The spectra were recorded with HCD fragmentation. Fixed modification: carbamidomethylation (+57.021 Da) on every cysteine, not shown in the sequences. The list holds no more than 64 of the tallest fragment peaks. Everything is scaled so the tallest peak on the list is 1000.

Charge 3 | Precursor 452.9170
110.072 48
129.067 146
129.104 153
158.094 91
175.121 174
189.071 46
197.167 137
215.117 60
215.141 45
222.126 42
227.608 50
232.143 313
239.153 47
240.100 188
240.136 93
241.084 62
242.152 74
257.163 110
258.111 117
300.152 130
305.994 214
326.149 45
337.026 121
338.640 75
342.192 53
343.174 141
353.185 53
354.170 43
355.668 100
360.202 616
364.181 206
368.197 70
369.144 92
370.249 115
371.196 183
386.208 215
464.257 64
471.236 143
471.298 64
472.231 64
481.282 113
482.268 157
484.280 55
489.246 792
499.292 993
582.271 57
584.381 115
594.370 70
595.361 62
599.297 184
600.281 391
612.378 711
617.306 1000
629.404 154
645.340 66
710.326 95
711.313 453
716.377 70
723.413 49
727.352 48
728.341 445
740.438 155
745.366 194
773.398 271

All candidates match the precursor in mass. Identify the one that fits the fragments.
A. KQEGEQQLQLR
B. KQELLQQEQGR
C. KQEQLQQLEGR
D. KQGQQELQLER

The answer is B. Tally of matched b and y ions: 4 for A, 11 for B, 4 for C and 2 for D.

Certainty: almost certain
Matched peaks:
y1	175.121
y2	232.143
y3	360.202
y4	489.246
y5	617.306
y6	745.366
b2	257.163
b3	386.208
b4	499.292
b5	612.378
b6	740.438
y1-NH3	158.094
y2-NH3	215.117
y3-H2O	342.192
y3-NH3	343.174
y4-H2O	471.236
y5-H2O	599.297
y5-NH3	600.281
y5-H2O++	300.152
y6-H2O	727.352
y6-NH3	728.341
y6-H2O++	364.181
b2-H2O	239.153
b2-NH3	240.136
b3-H2O	368.197
b4-H2O	481.282
b4-NH3	482.268
b5-H2O	594.370
b6-NH3	723.413
a4	471.298
a5	584.381
int(QE-H2O)	240.100
int(LQ)	242.152
int(QE)	258.111
int(QEL-H2O)	353.185
int(QEL)	371.196
int(QELL)	484.280